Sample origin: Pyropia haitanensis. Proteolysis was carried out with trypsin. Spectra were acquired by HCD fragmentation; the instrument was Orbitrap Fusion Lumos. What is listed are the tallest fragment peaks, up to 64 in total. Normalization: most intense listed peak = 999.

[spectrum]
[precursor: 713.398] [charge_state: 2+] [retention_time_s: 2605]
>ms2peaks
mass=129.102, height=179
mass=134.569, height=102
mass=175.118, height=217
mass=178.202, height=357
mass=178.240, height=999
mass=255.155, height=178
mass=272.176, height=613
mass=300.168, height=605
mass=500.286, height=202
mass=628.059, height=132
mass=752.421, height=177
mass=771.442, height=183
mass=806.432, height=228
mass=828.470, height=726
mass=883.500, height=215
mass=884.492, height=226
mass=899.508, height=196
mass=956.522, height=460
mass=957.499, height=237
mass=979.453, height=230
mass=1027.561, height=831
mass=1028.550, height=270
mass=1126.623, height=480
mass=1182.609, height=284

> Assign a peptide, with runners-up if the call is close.
1. WLVAQGGLTPEVR, probability 99%

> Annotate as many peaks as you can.
  175.118 y1
  500.286 y4
  771.442 y7
  828.470 y8
  956.522 y9
  1027.561 y10
  1126.623 y11
  300.168 b2
  272.176 a2

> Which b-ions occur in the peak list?
b2.

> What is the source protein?
Uncharacterized protein (I4F81_012083, A0ACC3CHD1, Pyropia yezoensis), residues 360 to 372.